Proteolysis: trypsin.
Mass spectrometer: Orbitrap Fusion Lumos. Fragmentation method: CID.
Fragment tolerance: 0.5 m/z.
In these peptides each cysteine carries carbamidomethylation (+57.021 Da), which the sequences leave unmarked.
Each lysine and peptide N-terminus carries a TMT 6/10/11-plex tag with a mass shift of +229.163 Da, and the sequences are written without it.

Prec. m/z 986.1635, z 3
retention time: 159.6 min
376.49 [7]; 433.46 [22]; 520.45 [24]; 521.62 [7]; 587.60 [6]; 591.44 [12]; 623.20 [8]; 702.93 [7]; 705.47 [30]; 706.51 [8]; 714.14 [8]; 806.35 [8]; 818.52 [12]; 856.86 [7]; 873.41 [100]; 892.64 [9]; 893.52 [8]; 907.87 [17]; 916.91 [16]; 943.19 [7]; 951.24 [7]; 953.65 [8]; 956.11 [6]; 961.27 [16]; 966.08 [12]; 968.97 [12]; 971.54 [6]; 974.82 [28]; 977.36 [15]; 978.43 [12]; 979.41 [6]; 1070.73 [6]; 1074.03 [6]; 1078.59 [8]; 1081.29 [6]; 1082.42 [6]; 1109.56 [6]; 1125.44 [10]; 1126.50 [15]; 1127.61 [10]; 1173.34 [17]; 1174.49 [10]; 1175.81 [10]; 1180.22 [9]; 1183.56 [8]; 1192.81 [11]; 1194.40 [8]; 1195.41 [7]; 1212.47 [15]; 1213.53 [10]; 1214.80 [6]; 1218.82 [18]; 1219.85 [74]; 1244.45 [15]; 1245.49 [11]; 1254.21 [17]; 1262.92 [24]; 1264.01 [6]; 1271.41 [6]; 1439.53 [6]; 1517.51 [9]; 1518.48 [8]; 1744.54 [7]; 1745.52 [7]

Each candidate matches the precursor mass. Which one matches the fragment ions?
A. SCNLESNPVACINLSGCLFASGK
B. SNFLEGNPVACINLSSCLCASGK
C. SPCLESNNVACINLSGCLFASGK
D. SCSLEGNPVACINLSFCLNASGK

Candidate D, SCSLEGNPVACINLSFCLNASGK.

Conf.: 99%
Fragment matches:
376.49  y1
433.46  y2
520.45  y3
591.44  y4
705.47  y5
818.52  y6
1125.44  y8
1212.47  y9
1439.53  y11
856.86  y13^2
892.64  y14^2
806.35  b5
977.36  b7
1173.34  b9
1244.45  b10
702.93  b11^2
1517.51  b12
873.41  b14^2
916.91  b15^2
1126.50  b18^2
1183.56  b19^2
1262.92  b21^2
521.62  y3 isotope
706.51  y5 isotope
1174.49  b9 isotope
1213.53  y9 isotope
1245.49  b10 isotope
1518.48  b12 isotope